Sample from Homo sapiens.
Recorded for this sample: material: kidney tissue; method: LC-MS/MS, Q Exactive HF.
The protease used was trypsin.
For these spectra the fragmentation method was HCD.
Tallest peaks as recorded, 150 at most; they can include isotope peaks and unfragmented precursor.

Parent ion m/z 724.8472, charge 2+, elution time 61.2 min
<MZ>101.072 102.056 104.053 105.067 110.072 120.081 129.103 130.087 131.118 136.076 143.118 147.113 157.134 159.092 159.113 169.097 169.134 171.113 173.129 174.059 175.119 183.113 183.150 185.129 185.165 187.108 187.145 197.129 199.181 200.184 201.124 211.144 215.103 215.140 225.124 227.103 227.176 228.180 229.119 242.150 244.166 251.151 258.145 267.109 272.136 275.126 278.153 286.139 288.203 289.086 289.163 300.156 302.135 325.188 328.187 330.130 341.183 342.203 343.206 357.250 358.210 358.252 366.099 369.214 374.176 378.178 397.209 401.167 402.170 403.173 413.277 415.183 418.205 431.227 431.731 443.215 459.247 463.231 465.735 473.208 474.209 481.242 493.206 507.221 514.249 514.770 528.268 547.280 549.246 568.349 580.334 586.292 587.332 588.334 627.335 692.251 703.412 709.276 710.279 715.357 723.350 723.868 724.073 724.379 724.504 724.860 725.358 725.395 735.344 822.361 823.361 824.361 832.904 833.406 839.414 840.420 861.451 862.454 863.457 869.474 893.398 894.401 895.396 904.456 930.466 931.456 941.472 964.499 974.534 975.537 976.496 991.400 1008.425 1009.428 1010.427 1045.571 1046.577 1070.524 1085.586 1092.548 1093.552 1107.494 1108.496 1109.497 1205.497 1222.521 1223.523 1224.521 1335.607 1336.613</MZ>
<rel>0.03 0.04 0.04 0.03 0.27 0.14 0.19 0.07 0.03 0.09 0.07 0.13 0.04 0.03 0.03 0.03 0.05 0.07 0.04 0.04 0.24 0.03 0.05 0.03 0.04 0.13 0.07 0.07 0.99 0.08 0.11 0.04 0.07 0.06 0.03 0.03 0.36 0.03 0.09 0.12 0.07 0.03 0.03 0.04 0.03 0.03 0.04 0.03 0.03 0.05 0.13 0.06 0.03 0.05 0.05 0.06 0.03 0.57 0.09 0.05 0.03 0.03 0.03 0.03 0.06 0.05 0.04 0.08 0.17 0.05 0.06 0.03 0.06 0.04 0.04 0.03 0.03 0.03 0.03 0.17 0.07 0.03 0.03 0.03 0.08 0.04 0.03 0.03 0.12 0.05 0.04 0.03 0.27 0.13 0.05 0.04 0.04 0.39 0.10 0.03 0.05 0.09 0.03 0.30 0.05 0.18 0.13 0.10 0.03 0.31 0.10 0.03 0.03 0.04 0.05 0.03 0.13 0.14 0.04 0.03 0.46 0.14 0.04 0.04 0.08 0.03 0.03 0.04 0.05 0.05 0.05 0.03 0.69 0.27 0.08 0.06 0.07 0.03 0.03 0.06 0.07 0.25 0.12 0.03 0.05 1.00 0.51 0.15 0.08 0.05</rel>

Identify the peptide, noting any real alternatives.
- IIDVDALC(+57.02)MENR, 99%

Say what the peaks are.
175.12 (y1), 289.16 (y2), 418.21 (y3), 549.25 (y4), 709.28 (y5), 822.36 (y6), 893.40 (y7), 1008.43 (y8), 1107.49 (y9), 1222.52 (y10), 1335.61 (y11), 227.18 (b2), 342.20 (b3), 627.34 (b6), 272.14 (y2-17), 692.25 (y5-17), 991.40 (y8-17), 1205.50 (y10-17), 199.18 (a2), 157.13 (int AL-28), 185.13 (int AL), 187.11 (int DV-28), 201.12 (int ID-28), 215.10 (int DV), 229.12 (int ID), 286.14 (int VDA), 300.16 (int DAL), 328.19 (int IDV), 330.13 (int DVD), 401.17 (int DVDA), 443.22 (int IDVD), 102.06 (Imm-E), 104.05 (Imm-M), 200.18 (a2 isotope), 228.18 (b2 isotope), 343.21 (b3 isotope), 710.28 (y5 isotope), 823.36 (y6 isotope), 824.36 (y6 2nd isotope), 894.40 (y7 isotope), 895.40 (y7 2nd isotope), 1009.43 (y8 isotope), 1010.43 (y8 2nd isotope), 1108.50 (y9 isotope), 1109.50 (y9 2nd isotope), 1223.52 (y10 isotope), 1224.52 (y10 2nd isotope), 1336.61 (y11 isotope)